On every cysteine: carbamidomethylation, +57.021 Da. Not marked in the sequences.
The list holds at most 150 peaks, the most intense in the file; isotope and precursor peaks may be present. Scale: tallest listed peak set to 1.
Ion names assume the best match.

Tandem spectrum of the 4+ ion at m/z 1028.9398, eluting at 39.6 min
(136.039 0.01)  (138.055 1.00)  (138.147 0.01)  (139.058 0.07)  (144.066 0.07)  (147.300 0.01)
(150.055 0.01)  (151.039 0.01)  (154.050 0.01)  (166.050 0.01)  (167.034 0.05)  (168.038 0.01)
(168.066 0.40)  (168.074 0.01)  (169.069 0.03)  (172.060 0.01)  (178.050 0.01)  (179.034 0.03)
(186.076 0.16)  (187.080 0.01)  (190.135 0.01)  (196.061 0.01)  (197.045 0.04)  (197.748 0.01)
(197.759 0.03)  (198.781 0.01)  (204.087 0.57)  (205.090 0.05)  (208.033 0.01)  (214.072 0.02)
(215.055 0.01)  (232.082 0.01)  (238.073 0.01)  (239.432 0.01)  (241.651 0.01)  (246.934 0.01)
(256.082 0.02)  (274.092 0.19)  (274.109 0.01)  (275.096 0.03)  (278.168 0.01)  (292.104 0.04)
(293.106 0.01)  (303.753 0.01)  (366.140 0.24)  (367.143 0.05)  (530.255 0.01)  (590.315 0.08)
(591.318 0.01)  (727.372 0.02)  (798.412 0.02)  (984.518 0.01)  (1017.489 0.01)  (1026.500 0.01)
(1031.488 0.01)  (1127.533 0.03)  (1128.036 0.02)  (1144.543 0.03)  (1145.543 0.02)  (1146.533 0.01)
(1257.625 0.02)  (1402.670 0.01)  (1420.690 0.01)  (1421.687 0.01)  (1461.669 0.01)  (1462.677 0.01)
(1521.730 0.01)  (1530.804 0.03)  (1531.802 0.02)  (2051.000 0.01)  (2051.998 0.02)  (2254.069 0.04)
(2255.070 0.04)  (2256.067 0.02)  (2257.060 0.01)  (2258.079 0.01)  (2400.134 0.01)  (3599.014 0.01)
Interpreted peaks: none
Match: not identified
Neutral mass: 4111.730 Da

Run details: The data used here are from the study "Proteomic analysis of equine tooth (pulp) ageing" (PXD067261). The sample was obtained from Equus caballus. The peptides result from digestion with trypsin. Recorded on Q Exactive HF.